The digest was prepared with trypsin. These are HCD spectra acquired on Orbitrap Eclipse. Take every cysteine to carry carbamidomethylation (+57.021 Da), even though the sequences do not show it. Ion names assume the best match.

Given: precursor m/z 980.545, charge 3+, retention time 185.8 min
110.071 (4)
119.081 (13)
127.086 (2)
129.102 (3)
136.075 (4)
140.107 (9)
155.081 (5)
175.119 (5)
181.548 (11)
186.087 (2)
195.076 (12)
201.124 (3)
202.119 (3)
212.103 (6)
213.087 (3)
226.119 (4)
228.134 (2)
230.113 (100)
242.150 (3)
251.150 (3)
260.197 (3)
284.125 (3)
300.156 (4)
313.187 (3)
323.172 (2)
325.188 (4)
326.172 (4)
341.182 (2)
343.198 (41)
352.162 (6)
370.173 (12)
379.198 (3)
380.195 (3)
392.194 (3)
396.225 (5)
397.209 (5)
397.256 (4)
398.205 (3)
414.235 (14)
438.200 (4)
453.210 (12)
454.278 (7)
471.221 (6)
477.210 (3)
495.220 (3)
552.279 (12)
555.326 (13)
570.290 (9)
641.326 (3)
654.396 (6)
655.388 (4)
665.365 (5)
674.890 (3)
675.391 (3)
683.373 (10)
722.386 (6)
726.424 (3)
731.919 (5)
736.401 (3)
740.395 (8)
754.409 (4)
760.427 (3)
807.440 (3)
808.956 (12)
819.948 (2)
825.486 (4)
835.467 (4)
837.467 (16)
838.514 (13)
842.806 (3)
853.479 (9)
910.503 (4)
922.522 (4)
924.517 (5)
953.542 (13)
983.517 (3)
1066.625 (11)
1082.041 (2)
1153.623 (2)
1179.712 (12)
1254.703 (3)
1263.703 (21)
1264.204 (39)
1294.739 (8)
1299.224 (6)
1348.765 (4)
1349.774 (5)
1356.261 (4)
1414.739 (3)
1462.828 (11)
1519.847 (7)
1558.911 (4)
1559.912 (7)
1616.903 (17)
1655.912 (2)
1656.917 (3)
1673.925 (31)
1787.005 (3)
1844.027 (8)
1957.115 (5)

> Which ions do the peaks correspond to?
- y2 +LK, 260.197
- y3 +H, 397.256
- y4 +G, 454.278
- y5 +T, 555.326
- y6 +V, 654.396
- y7 +K[Propionyl], 838.514
- y8 +D, 953.542
- y9 +I, 1066.625
- y10 +L, 1179.712
- y11 +D, 1294.739
- y13 +PA, 1462.828
- y13^2+, 731.919
- y14 +G, 1519.847
- y14^2+, 760.427
- y15 +P, 1616.903
- y15^2+, 808.956
- y16 +G, 1673.925
- y16^2+, 837.467
- y17 +I, 1787.005
- y18 +G, 1844.027
- y18^2+, 922.522
- y19 +L, 1957.115
- y25^2+, 1263.703
- y26^2+ +A, 1299.224
- b2 +TQ, 230.113
- b3 +I, 343.198
- b4 +A, 414.235
- b10, 983.517
- b12 +LG, 1153.623
- y1-H2O, 129.102
- y16-H2O, 1655.912
- y25-H2O^2+, 1254.703
- b2-H2O, 212.103
- b2-NH3, 213.087
- b3-H2O, 325.188
- b3-NH3, 326.172
- b4-H2O, 396.225
- b4-NH3, 397.209
- a2, 202.119
- int(PG-CO), 127.086
- int(PG), 155.081
- int(TV), 201.124
- int(APG), 226.119
- int(GIG), 228.134
- int(QI), 242.150
- int(HL), 251.150
- int(PAD), 284.125
- int(DK[Propionyl]), 300.156
- int(QIA), 313.187
- int(PGPA), 323.172
- int(PGSQ), 370.173
- int(PGPAD), 438.200
- int(PGSQT), 471.221
- int(PGSQTV), 570.290
- Imm-H, 110.071
- y25^2+ 13C, 1264.204
- y16-H2O 13C, 1656.917

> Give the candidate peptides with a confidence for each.
TQIAPGSQTVLGIGPGPADLIDK[Propionyl]VTGHLK (0.90)

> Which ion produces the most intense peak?
The ion observed at m/z 230.113 is b2. It represents the first 2 residues (TQ), charge 1+.

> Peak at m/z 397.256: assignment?
The ion y3 accounts for m/z 397.256: the last 3 residues (HLK), charge 1+.

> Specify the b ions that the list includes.
b2, b3, b4, b10 and b12.

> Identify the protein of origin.
Peptidyl-tRNA hydrolase 2, mitochondrial (PTRH2, Q9Y3E5, Homo sapiens), residues 149 to 177.